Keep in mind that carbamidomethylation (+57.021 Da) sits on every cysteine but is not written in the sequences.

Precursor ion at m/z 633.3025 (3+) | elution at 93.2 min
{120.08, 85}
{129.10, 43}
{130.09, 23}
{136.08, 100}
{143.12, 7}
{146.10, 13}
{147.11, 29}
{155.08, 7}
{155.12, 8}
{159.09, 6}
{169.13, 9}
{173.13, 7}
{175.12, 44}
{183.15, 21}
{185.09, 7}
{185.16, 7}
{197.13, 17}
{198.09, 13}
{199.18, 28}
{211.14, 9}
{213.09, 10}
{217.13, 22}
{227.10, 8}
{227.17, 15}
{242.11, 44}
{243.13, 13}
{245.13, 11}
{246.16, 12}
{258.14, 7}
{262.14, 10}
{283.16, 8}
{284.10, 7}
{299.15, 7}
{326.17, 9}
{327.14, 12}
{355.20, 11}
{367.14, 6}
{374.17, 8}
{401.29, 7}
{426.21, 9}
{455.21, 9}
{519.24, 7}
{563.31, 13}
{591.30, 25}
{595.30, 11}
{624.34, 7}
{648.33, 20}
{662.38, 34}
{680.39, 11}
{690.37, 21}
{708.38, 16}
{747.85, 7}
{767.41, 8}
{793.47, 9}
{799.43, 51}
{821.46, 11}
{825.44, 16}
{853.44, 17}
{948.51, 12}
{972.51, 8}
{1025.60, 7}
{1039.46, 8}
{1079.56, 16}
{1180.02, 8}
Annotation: 120.08 imm F, 129.10 y(1)-H2O, 130.09 y(1)-NH3, 136.08 imm Y, 147.11 y(1), 262.14 y(2), 367.14 internal NHD, 519.24 y(5), 563.31 a(5), 591.30 b(5), 662.38 a(6), 690.37 b(6), 747.85 b(12)++, 825.44 a(7), 853.44 b(7)
Plausible peptides:
1) (+26.02)-RGFGFVYFQNHDAADK | doubtful, 30%
Observed mass: 1896.886 Da

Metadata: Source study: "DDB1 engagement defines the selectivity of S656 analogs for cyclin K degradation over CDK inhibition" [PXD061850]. Organism: Homo sapiens. Digestion: trypsin. Run on Q Exactive HF, fragmented with HCD.